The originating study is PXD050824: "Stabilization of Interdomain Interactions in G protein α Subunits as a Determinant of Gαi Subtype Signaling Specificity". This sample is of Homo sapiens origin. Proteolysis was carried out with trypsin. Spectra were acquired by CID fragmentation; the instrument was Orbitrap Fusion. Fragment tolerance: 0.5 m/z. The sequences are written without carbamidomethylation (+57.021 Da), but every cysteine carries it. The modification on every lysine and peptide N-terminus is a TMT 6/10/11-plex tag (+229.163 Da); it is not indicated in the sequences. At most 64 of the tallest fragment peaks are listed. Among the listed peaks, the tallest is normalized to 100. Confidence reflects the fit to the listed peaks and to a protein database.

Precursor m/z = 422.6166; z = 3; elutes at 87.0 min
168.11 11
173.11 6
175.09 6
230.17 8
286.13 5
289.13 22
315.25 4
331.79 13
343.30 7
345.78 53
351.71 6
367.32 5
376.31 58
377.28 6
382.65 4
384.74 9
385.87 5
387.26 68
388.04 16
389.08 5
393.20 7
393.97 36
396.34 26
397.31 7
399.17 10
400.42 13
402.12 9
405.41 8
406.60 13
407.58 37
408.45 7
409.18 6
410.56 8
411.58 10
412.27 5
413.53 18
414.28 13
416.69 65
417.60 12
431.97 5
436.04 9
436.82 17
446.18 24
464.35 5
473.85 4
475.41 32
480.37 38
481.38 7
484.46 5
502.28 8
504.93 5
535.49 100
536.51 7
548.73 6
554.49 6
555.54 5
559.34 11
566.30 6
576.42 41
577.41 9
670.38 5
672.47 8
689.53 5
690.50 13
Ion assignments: b3²⁺ or y3²⁺ (289.13), b1 (367.32), y1 (376.31), y1 iso1 (377.28), b5-H2O²⁺ (387.26), y5²⁺ (393.97), b5²⁺ (396.34), parent-H2O³⁺ (416.69), b6-H2O²⁺ (436.82), y2 (475.41), b2 (480.37), b2 iso1 (481.38), b3-H2O or y3-NH3 (559.34), y3 (576.42), b4-H2O or y4-NH3 (672.47), y4 (689.53), b4 (690.50)
Peptide candidates:
* HLPLTVK (0.99)
PTMs: only the fixed ones
Elemental formula: C54[13C]8H106N12[15N]2O13
Calculated mass: 1264.8273 Da
Precursor mass error: +0.5 ppm
Explained intensity: 45%
Bonds covered: 6 of 6
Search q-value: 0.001
Protein's organism: Homo sapiens